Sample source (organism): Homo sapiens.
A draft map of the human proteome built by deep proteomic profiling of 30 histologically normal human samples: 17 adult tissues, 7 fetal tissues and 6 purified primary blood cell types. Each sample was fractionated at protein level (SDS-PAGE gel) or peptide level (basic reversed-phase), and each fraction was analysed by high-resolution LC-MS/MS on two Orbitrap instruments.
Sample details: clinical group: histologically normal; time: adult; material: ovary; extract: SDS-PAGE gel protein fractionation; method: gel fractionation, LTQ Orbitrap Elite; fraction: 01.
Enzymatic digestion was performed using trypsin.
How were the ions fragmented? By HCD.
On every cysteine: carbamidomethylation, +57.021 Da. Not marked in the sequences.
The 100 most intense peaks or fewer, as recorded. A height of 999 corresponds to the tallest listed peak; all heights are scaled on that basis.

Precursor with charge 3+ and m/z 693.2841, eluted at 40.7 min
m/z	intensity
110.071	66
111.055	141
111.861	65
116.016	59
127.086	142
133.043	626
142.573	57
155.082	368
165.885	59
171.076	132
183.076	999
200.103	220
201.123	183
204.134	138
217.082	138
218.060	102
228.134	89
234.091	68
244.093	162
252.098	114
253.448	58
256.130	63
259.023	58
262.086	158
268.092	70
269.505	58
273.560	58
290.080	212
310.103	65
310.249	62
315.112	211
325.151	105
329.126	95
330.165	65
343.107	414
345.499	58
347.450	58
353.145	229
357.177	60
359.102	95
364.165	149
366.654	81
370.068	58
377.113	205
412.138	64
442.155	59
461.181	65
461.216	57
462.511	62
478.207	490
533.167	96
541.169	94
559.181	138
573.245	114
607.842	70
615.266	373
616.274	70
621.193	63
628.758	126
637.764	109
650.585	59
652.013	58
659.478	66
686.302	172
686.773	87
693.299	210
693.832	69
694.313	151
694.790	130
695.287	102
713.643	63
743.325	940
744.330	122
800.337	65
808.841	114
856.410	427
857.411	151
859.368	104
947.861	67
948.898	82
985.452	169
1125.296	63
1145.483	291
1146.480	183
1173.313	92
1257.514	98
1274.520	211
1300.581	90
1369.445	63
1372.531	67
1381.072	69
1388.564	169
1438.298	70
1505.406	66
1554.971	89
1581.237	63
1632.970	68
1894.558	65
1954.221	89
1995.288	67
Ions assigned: 204.134 is y2 +GK, 364.165 is y3 +C, 478.207 is y4 +N, 615.266 is y5 +H, 686.302 is y6 +A, 743.325 is y7 +G, 856.410 is y8 +I, 985.452 is y9 +E, 1145.483 is y10 +C, 573.245 is y10^2+, 1274.520 is y11 +E, 637.764 is y11^2+, 1388.564 is y12 +N, 808.841 is y14^2+ +DI, 859.368 is y15^2+ +T, 461.181 is y4-NH3, 628.758 is y11-H2O^2+, 800.337 is y14-NH3^2+, 183.076 is b2-H2O, 343.107 is b3-H2O, 559.181 is b5-H2O, 217.082 is internal-TD, 218.060 is internal-GC, 228.134 is internal-IN, 234.091 is internal-CT-CO, 244.093 is internal-NE, 262.086 is internal-CT, 290.080 is internal-EC, 330.165 is internal-TDI, 357.177 is internal-INE, 359.102 is internal-CTD-H2O, 377.113 is internal-CTD, 412.138 is internal-HNC, 533.167 is internal-NECE, 110.071 is imm. H, 133.043 is imm. C(cam), 616.274 is y5 M+1, 744.330 is y7 M+1, 857.411 is y8 M+1, 1146.480 is y10 M+1
Candidate peptides: {"(+42.01)-TGCTDINECEIGAHNCGK": "99%"}
PTMs: acetylation on the N-terminus
Molecular formula: C80H128N26O33S3
Calculated mass: 2076.8299 Da
Matched intensity: 60%
Protein match: Fibrillin-1 (FBN1, P35555)
Protein's organism: Homo sapiens
Measured neutral mass: 2076.830 Da